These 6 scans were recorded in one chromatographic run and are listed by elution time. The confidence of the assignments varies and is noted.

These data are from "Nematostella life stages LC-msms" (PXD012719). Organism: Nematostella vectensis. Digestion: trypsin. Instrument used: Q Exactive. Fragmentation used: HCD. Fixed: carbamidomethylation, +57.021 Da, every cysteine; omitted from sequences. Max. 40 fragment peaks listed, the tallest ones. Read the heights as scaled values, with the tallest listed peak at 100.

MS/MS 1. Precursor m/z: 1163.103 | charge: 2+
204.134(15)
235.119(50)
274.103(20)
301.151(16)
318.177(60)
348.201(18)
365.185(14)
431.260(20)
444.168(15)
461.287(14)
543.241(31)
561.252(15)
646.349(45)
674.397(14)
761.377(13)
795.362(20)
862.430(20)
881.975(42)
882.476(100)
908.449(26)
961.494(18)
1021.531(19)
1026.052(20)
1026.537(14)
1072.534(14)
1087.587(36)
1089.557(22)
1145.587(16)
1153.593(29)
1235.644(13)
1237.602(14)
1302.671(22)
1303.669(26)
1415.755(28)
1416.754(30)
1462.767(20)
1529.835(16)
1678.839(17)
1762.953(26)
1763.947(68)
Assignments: none made
First choice: no confident match

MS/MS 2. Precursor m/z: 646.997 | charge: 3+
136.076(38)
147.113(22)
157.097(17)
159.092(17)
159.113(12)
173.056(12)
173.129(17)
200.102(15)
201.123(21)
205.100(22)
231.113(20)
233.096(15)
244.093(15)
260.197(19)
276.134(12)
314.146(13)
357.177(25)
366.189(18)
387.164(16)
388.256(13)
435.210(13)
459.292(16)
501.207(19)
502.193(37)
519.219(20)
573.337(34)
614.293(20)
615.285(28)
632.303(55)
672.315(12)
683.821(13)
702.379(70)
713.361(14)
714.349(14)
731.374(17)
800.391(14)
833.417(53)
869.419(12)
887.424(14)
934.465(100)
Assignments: 147.113 -> y1; 260.197 -> y2; 357.177 -> b3; 713.361 -> b6-H2O; 714.349 -> b6-NH3; 731.374 -> b6
First choice: NLEVFQAGLEVDSEFIK via the M+1 peak
Conf.: weak, 45%

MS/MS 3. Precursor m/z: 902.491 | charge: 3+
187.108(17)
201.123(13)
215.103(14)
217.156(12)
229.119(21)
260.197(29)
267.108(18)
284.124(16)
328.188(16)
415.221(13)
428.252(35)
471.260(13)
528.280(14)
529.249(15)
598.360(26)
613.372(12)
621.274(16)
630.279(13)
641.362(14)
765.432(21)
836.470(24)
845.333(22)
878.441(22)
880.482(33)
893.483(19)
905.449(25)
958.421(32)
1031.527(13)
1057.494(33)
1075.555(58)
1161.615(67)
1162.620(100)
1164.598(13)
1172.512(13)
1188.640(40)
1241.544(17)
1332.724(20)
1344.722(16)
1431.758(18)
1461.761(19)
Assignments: 201.123 -> a2; 229.119 -> b2; 260.197 -> y2; 765.432 -> y6; 836.470 -> y7
First choice: LDISKDVSDKLVQEANLAFMLNIK via the M+1 peak
Conf.: weak, 55%

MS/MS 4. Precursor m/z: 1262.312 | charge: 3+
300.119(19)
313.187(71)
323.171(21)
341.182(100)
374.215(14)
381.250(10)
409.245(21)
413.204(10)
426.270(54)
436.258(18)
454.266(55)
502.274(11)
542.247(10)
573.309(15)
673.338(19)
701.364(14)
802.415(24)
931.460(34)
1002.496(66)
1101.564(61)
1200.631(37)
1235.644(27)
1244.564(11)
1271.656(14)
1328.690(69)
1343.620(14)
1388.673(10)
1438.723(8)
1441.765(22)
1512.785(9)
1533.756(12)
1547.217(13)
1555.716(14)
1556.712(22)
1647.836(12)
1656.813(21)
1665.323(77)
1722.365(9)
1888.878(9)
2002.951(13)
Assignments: 313.187 -> a4; 323.171 -> b4-H2O; 341.182 -> b4; 374.215 -> y3; 426.270 -> a5; 436.258 -> b5-H2O; 454.266 -> b5; 502.274 -> y4; 573.309 -> y5; 701.364 -> y6; 802.415 -> y7; 931.460 -> y8; 1002.496 -> y9; 1101.564 -> y10; 1200.631 -> y11; 1328.690 -> y13; 1388.673 -> y26++; 1441.765 -> y14; 1656.813 -> y31-NH3++; 1665.323 -> y31++
First choice: SGPVIPDELVFYNHEVTSTGQAIGAVVAETQAQAQR via the M+2 peak
Conf.: strong, 90%
Chemical formula: C165H260N46O56
Protein's organism: Nematostella vectensis
Residues the ladder does not order: S1-V4, P6-V10, F11-A22, G24-A25, A34-R36

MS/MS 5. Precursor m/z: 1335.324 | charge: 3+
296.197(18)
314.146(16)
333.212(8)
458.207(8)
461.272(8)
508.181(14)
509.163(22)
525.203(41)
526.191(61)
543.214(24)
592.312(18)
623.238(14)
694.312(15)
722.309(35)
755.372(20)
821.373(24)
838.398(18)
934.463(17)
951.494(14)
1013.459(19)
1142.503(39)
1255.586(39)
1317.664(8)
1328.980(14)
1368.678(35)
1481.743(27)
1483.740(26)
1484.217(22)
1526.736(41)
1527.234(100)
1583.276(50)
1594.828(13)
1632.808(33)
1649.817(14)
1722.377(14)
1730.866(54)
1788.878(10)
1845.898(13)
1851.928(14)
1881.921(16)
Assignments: 296.197 -> int PVV; 314.146 -> b3; 333.212 -> y3; 461.272 -> y4; 525.203 -> b5-H2O; 526.191 -> b5-NH3; 543.214 -> b5; 592.312 -> y5; 623.238 -> b6-NH3; 722.309 -> b7-NH3; 755.372 -> y6; 821.373 -> b8-NH3; 838.398 -> b8; 934.463 -> b9-NH3; 951.494 -> b9; 1013.459 -> y8; 1142.503 -> y9; 1255.586 -> y10; 1317.664 -> y22-NH3++; 1328.980 -> prec-H2O+++; 1368.678 -> y11; 1481.743 -> y12; 1526.736 -> y26++; 1527.234 -> y26++ M+1; 1583.276 -> y27++; 1594.828 -> y13; 1632.808 -> y28++; 1722.377 -> y30-NH3++; 1730.866 -> y30++; 1851.928 -> y15
First choice: QNANDPVVISGQEQDVEEAKEQLLLLEEEYMQSVK via the M+1 peak
Conf.: strong, 90%
Chemical formula: C171H276N44O64S
Protein's organism: Nematostella vectensis
Residues the ladder does not order: Q1-A3, N4-D5, P6-V7, S10-K20, E21-Q22, S33-K35

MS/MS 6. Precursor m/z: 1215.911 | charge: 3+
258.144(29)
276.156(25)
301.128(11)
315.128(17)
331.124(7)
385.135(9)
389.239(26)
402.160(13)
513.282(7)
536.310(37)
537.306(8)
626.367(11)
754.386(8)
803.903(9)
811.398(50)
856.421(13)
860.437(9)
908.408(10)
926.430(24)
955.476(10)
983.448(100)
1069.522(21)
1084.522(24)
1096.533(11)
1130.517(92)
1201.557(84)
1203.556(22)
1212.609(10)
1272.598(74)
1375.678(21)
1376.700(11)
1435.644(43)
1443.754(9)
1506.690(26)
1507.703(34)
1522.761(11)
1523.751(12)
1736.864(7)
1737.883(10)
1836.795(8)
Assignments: 258.144 -> y2-H2O; 276.156 -> y2; 301.128 -> int WN; 315.128 -> int NEA; 331.124 -> int SNE; 389.239 -> y3; 402.160 -> int ASNE; 513.282 -> b4; 536.310 -> y4; 626.367 -> b5; 754.386 -> y6; 803.903 -> b13-NH3++; 811.398 -> y7; 856.421 -> b7; 860.437 -> b14-NH3++; 908.408 -> y8-H2O; 926.430 -> y8; 955.476 -> b8; 983.448 -> y9; 1069.522 -> b18++; 1084.522 -> b9; 1096.533 -> b19-NH3++; 1130.517 -> y10; 1201.557 -> y11; 1212.609 -> b10; 1272.598 -> y12; 1375.678 -> b11; 1435.644 -> y13; 1506.690 -> y14; 1507.703 -> y14 M+1; 1522.761 -> b12; 1736.864 -> b14; 1836.795 -> y17
First choice: VIWNLDDVEKYFTLASNEAYAAFGDGSMFIEK via the M+2 peak
Conf.: strong, 90%
Could also be: VIWNLDDVEKYFTLASN(deam)EAYAAFGDGSMFIEK via the M+1 peak (very weak, 10%)
The 1 Da shift has two readings: isotope or deamidation.
Chemical formula: C168H243N37O52S
Protein's organism: Nematostella vectensis
Residues the ladder does not order: V1-N4, T13-L14, S16-E18, S27-M28, E31-K32